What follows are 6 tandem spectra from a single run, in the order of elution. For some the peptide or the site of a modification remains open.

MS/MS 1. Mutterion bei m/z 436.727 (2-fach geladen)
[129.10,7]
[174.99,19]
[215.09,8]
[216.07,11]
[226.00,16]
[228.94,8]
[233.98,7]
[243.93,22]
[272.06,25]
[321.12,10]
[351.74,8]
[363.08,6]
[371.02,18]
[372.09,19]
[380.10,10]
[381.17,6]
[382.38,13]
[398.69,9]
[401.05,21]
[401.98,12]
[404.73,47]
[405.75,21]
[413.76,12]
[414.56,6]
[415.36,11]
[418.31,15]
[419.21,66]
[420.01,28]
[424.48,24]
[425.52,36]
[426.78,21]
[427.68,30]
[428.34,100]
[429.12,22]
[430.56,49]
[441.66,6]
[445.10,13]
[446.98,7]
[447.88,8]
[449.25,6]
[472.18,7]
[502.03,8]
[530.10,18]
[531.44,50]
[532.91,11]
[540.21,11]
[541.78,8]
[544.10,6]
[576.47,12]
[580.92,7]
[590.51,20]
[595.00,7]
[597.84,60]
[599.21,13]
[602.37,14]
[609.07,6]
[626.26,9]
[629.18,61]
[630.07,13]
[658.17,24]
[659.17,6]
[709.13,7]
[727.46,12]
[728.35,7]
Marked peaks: none made
Sequence: unknown

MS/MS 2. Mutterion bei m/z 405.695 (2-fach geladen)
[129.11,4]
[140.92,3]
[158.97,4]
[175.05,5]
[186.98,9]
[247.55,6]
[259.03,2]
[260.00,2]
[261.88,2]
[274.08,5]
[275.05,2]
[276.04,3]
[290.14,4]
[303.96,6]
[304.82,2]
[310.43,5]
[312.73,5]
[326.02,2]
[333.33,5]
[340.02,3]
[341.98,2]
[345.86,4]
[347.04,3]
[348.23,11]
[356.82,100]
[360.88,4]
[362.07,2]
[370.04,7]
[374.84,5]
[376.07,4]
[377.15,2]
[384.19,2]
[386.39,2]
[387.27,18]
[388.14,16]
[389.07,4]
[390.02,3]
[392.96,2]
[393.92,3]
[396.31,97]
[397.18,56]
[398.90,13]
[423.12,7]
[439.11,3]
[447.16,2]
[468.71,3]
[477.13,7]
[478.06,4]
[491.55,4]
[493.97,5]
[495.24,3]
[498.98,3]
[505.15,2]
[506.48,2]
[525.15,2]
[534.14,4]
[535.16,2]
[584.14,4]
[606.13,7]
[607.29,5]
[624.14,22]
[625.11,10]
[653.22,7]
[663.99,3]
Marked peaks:
- prec-18^2+, 396.31
- y6, 624.14
- y6 isotope, 625.11
- y2-17, 186.98
- b6, 505.15
Sequence: AGGM[Oxidation]ATTGK via the M+1 peak (0.40) or AGFGAMEK (0.05)
The evidence is split between these peptides.

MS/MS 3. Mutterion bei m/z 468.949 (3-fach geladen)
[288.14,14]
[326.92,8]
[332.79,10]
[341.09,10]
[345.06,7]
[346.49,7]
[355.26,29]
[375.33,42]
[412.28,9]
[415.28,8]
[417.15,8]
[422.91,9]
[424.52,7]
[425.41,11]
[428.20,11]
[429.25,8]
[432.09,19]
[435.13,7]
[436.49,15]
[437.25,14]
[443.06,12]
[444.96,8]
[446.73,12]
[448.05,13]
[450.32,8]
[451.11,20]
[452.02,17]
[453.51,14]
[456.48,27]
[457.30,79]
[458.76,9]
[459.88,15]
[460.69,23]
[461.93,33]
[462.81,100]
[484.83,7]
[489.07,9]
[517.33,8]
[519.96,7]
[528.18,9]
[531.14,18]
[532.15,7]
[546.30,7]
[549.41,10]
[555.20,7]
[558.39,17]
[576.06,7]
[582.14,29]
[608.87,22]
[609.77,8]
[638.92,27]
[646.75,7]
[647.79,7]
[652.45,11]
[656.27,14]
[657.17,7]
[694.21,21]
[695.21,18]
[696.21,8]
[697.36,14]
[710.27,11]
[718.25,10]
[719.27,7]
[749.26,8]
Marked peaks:
- prec-18^3+, 462.81
- y7^2+, 375.33
- y11^2+, 582.14
- y13^2+, 638.92
- b11^2+, 531.14
- b7, 656.27
- y6, 652.45
- b6, 528.18
- b5, 415.28
- b7 isotope, 657.17
Sequence: KGGDGIKPPPIIGR (0.90)

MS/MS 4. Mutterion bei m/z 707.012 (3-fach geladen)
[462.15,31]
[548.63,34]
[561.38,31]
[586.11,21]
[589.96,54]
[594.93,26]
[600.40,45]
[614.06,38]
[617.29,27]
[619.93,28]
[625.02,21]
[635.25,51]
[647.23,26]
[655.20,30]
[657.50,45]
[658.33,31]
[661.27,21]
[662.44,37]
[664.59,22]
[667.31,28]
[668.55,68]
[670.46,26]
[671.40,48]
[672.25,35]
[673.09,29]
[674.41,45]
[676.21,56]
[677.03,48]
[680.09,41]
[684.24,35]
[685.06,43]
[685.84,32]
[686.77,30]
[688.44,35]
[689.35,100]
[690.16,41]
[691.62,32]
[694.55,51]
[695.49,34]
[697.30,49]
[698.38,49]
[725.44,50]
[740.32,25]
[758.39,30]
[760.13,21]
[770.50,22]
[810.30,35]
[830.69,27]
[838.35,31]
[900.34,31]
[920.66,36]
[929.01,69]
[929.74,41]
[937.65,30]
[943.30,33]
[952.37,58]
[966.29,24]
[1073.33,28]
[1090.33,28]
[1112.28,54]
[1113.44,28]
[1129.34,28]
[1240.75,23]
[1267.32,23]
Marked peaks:
- y17^2+, 929.01
- b11^2+, 589.96
- y13^2+, 725.44
- y6, 697.30
- y7, 810.30
- b10^2+, 561.38
- y16^2+, 900.34
- b12^2+, 655.20
- y17^3+, 619.93
- b6, 670.46
Sequence: VYGHNVISHNGMIYC[Carbamidomethyl]LGGK (0.99)

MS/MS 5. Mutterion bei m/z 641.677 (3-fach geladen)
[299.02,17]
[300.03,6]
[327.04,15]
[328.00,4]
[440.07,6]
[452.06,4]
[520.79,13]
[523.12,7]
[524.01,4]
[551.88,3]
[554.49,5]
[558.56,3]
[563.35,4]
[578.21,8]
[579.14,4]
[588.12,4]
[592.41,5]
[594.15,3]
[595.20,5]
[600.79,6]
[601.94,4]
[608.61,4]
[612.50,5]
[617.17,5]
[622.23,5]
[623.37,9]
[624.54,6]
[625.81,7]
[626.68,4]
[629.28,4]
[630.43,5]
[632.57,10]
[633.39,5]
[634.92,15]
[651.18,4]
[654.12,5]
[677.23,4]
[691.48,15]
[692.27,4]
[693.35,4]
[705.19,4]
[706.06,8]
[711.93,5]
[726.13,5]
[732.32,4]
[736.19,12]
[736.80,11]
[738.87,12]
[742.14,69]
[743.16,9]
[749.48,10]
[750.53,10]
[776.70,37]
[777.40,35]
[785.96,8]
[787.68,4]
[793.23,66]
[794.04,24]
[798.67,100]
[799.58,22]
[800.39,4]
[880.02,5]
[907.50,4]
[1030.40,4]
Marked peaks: none made
Sequence: not identified

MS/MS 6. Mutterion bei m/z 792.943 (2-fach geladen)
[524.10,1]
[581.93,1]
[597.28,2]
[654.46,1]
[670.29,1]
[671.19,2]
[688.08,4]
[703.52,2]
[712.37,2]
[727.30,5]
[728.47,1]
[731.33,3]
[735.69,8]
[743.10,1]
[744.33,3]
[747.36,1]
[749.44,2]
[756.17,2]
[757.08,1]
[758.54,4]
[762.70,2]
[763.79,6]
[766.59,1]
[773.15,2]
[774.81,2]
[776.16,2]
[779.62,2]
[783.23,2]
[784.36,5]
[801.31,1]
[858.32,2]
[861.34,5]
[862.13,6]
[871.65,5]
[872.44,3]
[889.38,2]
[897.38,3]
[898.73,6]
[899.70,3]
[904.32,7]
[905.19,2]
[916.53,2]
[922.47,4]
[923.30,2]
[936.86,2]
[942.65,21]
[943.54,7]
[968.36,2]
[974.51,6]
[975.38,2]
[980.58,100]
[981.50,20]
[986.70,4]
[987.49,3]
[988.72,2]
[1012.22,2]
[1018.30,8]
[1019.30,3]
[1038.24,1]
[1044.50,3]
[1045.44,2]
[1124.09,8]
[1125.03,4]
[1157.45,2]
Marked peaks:
- y7, 727.30
- y10, 1044.50
- y9, 897.38
- y11, 1157.45
- b6-17, 671.19
- y10 isotope, 1045.44
- y7 isotope, 728.47
Sequence: QEGIIFIGPPSSAIR (0.65)

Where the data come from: Proteins were subjected to digestion with trypsin. Ions fragmented via CID. Expect fragment mass errors of up to 0.5 m/z.